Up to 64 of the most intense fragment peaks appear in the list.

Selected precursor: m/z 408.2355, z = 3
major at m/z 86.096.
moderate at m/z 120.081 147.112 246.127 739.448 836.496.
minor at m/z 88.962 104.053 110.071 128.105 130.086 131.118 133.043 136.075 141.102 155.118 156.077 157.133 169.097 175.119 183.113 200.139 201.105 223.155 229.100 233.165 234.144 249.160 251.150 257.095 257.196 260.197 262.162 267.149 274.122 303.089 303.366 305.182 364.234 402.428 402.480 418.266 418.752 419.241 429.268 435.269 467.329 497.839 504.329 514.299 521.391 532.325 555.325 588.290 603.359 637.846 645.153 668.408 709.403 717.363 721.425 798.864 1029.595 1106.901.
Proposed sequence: IC(+57.02)LPALHIASK (99%)
Modifications: carbamidomethylation on C2
Error: -4.6 ppm
Explained intensity: 66%
Bonds covered: 9 of 10
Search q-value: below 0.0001
Neutral mass: 1221.685 Da
Interpreted peaks:
86.096 Imm-L/I
246.127 a(2)
836.496 y(8)
147.112 y(1)
739.448 y(7)
130.086 y(1)-NH3
110.071 Imm-H
274.122 b(2)
532.325 internal-PALHI
419.241 internal-PALH
169.097 internal-PA
668.408 y(6)
251.150 internal-LH
234.144 y(2)
418.752 y(8)(2+)
603.359 internal-PALHIA
141.102 internal-PA-CO
555.325 y(5)
133.043 Imm-C(cam)
223.155 internal-LH-CO
418.266 y(4)
305.182 y(3)
435.269 internal-ALHI
364.234 internal-LHI

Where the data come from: The sample is from Schistosoma mansoni. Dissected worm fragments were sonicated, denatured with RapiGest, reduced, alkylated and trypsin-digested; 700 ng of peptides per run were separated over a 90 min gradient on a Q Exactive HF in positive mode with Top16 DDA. The digestion used trypsin. MS instrument: Q Exactive HF.